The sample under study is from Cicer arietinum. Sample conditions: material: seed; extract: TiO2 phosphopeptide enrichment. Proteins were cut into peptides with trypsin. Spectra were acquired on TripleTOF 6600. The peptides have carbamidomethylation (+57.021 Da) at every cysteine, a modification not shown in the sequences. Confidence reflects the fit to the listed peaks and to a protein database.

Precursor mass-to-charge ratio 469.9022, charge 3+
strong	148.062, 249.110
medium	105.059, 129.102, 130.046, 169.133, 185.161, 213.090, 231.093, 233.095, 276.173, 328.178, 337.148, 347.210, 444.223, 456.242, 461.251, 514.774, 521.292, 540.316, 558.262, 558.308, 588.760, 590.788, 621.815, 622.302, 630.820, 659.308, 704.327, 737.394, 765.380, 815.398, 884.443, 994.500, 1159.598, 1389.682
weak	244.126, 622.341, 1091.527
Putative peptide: FKANENKPVMTE (high, 99%)
Chemical formula: C61H98N16O20S
Intensity explained: 54%
Cleavages seen: 7 of 11
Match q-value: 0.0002
Source protein: Wound-induced basic protein (LOC101507062, A0A1S2Z4Q5)
Taxon: Cicer arietinum
Precursor neutral mass: 1406.685 Da
Stretches of unproven order: F1-K2, E5-N6, K7-V9
What each peak is:
- y1 +E, 148.062
- y2 +T, 249.110
- b2 +FK, 276.173
- b3 +A, 347.210
- b4 +N, 461.251
- b6 +EN, 704.327
- b9^2+ +KPV, 514.774
- b10 +M, 1159.598
- b11^2+ +T, 630.820
- y5-H2O, 558.262
- b4-NH3, 444.223
- b7-NH3, 815.398
- b8-H2O^2+, 456.242
- b11-H2O^2+, 621.815
- b11-NH3^2+, 622.302
- internal MT, 233.095